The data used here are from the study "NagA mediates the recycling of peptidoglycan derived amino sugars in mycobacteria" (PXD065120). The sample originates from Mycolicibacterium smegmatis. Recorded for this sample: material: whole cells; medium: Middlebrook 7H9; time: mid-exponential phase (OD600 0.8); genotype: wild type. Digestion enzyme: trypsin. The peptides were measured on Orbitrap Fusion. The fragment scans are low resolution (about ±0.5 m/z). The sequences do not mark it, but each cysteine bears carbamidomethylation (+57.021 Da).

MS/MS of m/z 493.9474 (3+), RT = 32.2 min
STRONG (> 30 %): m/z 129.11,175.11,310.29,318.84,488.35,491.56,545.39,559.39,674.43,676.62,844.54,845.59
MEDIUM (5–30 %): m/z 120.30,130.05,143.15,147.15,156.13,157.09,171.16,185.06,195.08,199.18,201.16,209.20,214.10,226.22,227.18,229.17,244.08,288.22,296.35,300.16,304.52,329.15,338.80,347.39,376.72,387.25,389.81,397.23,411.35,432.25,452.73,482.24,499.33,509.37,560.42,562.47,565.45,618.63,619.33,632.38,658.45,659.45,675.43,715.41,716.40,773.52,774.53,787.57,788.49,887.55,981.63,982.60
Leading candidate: KDLAAHGIDATVIR
Estimated confidence: 99%
Mods: none; Formula: C64H110N20O20; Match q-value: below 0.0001; From protein: ATP phosphoribosyltransferase (hisG, A0QZX1); Stretches of unproven order: none
Fragment ions:
- y1, 175.11
- b2-NH3, 227.18
- b2, 244.08
- y2, 288.22
- b6++, 318.84
- b7++, 347.39
- y3, 387.25
- y4, 488.35
- y9++, 491.56
- b5, 499.33
- y5, 559.39
- y5 iso1, 560.42
- y11++, 562.47
- b6-NH3 or y12++, 619.33
- y6, 674.43
- y13++, 676.62
- y7, 787.57
- y8, 844.54
- y8 iso1, 845.59
- y9, 981.63
- y9 iso1, 982.60